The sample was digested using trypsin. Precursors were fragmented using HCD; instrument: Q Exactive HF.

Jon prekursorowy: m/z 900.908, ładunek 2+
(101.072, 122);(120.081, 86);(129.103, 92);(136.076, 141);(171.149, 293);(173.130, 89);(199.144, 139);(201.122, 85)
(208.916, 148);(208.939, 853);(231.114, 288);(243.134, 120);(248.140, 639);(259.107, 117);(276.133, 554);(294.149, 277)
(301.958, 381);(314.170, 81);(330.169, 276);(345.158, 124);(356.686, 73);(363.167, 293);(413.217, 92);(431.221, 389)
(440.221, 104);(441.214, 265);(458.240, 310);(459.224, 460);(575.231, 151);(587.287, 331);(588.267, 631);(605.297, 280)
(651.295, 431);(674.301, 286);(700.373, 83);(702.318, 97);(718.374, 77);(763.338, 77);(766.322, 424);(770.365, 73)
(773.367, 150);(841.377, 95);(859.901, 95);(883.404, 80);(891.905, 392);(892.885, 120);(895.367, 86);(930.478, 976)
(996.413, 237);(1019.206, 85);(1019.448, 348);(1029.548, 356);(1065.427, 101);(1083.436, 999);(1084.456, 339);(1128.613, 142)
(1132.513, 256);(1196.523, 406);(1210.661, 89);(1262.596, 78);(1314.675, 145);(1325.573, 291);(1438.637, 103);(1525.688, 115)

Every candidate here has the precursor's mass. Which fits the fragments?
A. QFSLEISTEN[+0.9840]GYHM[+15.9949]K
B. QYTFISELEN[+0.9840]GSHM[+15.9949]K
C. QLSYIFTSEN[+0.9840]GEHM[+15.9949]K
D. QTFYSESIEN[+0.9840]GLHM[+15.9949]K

A fits best.

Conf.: 99%
Interpreted peaks: 294.149 -> y2+, 651.295 -> y5+, 766.322 -> y6+, 895.367 -> y7+, 996.413 -> y8+, 1083.436 -> y9+, 1196.523 -> y10+, 1325.573 -> y11+, 1438.637 -> y12+, 1525.688 -> y13+, 763.338 -> y13++, 276.133 -> b2+, 363.167 -> b3+, 605.297 -> b5+, 718.374 -> b6+, 129.103 -> y1-H2O+, 702.318 -> y6-CH4SO+, 1019.448 -> y9-CH4SO+, 1065.427 -> y9-H2O+, 259.107 -> b2-NH3+, 345.158 -> b3-H2O+, 458.240 -> b4-H2O+, 459.224 -> b4-NH3+, 587.287 -> b5-H2O+, 588.267 -> b5-NH3+, 700.373 -> b6-H2O+, 1132.513 -> b10-H2O+, 101.072 -> a1+, 248.140 -> a2+, 891.905 -> prec-H2O++, 173.130 -> internal SL-CO, 201.122 -> internal SL, 243.134 -> internal LE, 330.169 -> internal SLE, 120.081 -> F immonium, 136.076 -> Y immonium